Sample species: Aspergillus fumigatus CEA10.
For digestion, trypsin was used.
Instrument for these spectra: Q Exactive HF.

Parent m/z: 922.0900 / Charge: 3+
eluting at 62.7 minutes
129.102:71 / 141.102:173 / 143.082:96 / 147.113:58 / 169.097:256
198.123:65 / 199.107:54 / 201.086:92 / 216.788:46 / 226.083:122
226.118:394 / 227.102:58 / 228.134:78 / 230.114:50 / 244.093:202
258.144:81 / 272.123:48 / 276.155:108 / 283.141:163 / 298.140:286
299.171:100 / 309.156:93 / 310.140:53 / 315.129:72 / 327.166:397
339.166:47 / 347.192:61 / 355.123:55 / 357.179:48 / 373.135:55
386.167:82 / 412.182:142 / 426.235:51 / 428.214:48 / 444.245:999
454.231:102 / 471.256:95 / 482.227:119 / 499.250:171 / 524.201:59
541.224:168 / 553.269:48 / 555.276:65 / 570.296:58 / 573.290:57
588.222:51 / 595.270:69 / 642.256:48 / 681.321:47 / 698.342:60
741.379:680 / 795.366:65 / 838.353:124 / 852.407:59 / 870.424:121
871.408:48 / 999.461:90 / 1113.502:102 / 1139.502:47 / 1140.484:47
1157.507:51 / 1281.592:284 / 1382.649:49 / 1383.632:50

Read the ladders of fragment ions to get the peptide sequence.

The uncharged mass of the precursor at m/z 922.0900 (3+) is 2763.248 Da.

y-ion series, C-terminus onward, starting at 19.018 (water plus a proton):
y1 147.113: +128.095 = K
y2 276.155: +129.042 = E
y3 347.192: +71.037 = A
y4 444.245: +97.053 = P
y5 573.290: +129.045 = E
y7 741.379: +168.089 = a gap that may be A + P (this step gives no order)
y8 870.424: +129.045 = E
y9 999.461: +129.037 = E
y10 1113.502: +114.041 = N
y12 1281.592: +168.090 = a gap that may be A + P (this step gives no order)
y13 1382.649: +101.057 = T
Spacing between the final y ion and MH+: 1381.61 = unidentified residues

b ladder, starting at 1.007 for a proton, read from the N-terminus:
b2 143.082: +142.075 = maybe A + A
b3 272.123: +129.041 = E
b4 386.167: +114.044 = N
b5 499.250: +113.083 = L/I
b6 570.296: +71.046 = A
b7 698.342: +128.046 = Q
b 1157.507: +459.165 = unidentified residues

Given the precursor mass, the b ion at 1157.507 and the y ion at 1382.649 break bonds that are 225.11 apart: a gap that may be P + Q (this step gives no order)

Together the steps give (142.075 Da)ENLAQ(459.165 Da)(225.11 Da)T(168.090 Da)NEE(168.089 Da)EPAEK, with each open stretch written as its mass. L stands for leucine or isoleucine, which have the same mass.

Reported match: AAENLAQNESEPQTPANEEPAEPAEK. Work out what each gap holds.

142.075: AA, 142.074 by calculation
459.165: NESE, 459.160 by calculation
225.11: PQ, 225.111 by calculation
168.090: PA, 168.090 by calculation
168.089: PA, 168.090 by calculation
The whole peptide comes to 2763.247 Da, against 2763.248 measured.

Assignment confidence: firm, 99%
Interpreted peaks:
- 129.102: y1-H2O
- 141.102: internal-PA-CO
- 143.082: b2
- 147.113: y1
- 169.097: internal-PA
- 198.123: internal-PQ-CO
- 199.107: internal-TP
- 201.086: internal-AE
- 226.083: internal-EN-H2O
- 226.118: internal-PQ
- 227.102: internal-EP
- 228.134: internal-NL
- 230.114: internal-QT
- 244.093: internal-EN
- 258.144: y2-H2O
- 272.123: b3
- 276.155: y2
- 283.141: internal-PAN
- 298.140: internal-EPA
- 299.171: internal-NLA
- 309.156: internal-PQT-H2O
- 315.129: internal-AEN
- 327.166: internal-PQT
- 339.166: internal-ENL-H2O
- 347.192: y3
- 355.123: internal-NEE-H2O
- 357.179: internal-ENL
- 373.135: internal-NEE
- 386.167: b4
- 412.182: internal-PANE
- 426.235: y4-H2O
- 428.214: internal-AENL
- 444.245: y4
- 471.256: a5
- 482.227: b5-NH3
- 499.250: b5
- 541.224: internal-PANEE
- 553.269: b6-NH3
- 555.276: y5-H2O
- 570.296: b6
- 573.290: y5
- 595.270: internal-PAEPAE
- 681.321: b7-NH3
- 698.342: b7
- 741.379: y7
- 795.366: b8-NH3
- 852.407: y8-H2O
- 870.424: y8
- 999.461: y9
- 1113.502: y10
- 1139.502: b11-H2O
- 1140.484: b11-NH3
- 1157.507: b11
- 1281.592: y12
- 1382.649: y13